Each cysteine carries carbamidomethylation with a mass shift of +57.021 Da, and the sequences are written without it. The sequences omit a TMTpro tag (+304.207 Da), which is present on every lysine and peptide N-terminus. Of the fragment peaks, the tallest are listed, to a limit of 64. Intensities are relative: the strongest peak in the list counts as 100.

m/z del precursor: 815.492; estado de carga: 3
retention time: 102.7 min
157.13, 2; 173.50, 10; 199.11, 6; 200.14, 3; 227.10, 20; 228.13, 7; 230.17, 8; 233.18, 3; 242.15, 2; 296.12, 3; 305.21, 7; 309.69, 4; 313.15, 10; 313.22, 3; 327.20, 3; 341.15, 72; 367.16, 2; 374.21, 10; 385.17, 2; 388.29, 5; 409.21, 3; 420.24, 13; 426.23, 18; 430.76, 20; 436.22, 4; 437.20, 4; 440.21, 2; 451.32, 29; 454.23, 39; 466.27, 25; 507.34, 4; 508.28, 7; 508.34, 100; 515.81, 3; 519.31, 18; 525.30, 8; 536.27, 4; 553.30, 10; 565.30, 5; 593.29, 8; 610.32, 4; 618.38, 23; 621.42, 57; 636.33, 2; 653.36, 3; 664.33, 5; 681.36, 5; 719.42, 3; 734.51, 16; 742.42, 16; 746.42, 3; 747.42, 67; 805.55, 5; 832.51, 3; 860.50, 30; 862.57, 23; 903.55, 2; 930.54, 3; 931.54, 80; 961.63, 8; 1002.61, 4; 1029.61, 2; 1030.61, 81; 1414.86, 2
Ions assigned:
PE-CO internal: 199.11
NL-CO internal: 200.14
PE internal: 227.10
NL internal: 228.13
GAI internal: 242.15
intact tag: 305.21
NLV internal: 327.20
PEN internal: 341.15
b1: 420.24
VPEN internal: 440.21
y1: 451.32
PENL internal: 454.23
y2: 508.34
b2: 519.31
PENLV internal: 553.30
PENLVG internal: 610.32
b3: 618.38
y3: 621.42
a4: 719.42
y4: 734.51
b4: 747.42
y5: 805.55
a5: 832.51
b5: 860.50
y6: 862.57
a6: 903.55
b6: 931.54
y7: 961.63
a7: 1002.61
b7: 1030.61
y11: 1414.86
What it could be:
1. DVVEIAVPENLVGAILGK	high, 99%
Modified residues: only the fixed ones
Formula: C99[13C]14H192N22[15N]4O32
Monoisotopic mass: 2443.4547 Da
Share of listed intensity explained: 78%
Bonds covered: 14 of 17
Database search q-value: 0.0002
From protein: RNA-binding protein Nova-1 (Nova1, Q80WA4)
Protein positions: 397-414
Species: Rattus norvegicus
Neutral mass: 2443.454 Da
Residues whose order the peaks leave open: P8-L11

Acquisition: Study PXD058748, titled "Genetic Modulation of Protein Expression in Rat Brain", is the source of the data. Sample origin: Rattus norvegicus. Sample details: material: whole brain. Peptides were generated by digestion with trypsin. Fragmentation by HCD; spectra measured on Orbitrap Fusion.